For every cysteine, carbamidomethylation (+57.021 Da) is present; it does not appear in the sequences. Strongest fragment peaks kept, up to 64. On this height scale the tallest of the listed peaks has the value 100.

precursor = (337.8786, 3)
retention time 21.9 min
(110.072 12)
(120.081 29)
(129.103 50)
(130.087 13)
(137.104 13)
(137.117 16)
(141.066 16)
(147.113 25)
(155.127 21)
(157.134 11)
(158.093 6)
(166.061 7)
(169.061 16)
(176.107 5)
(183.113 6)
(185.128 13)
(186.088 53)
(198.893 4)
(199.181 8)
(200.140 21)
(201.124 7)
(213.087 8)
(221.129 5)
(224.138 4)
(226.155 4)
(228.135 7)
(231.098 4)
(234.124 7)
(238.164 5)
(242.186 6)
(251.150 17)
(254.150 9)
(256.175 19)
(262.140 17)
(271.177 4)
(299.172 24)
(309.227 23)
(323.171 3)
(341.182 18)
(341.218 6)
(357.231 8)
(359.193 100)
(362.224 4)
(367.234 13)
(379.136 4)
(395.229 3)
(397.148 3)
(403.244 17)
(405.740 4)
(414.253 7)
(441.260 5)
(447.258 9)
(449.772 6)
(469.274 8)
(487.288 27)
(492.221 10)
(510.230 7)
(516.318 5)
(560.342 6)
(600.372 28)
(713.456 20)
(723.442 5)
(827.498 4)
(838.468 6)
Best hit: IANLLKPDK, 0.55 or LANILKPN(deam)K, 0.35
Neutral mass: 1010.614 Da
Identified fragments under the best match: y1-H2O 129.10 | y1-NH3 130.09 | y1 147.11 | a2 157.13 | int AN-CO 158.09 | b2 185.13 | int AN 186.09 | int NL-CO 200.14 | int PD 213.09 | int KP 226.16 | int NL 228.14 | int LK 242.19 | y2 262.14 | a3 271.18 | b3 299.17 | y3-H2O 341.18 | int NLL 341.22 | y6++ 357.23 | y3 359.19 | b7-NH3++ 367.23 | b4-NH3 395.23 | y7-NH3++ 405.74 | y7++ 414.25 | y8-NH3++ 441.26 | y8++ 449.77 | y4-H2O 469.27 | y4 487.29 | y5 600.37 | y6 713.46 | y7 827.50

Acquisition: The sample derives from Homo sapiens. Conditions of this sample: strain: HEK293; material: cells; extract: total proteome; method: SILAC labelling; fraction: 12. Peptide fragmentation: HCD.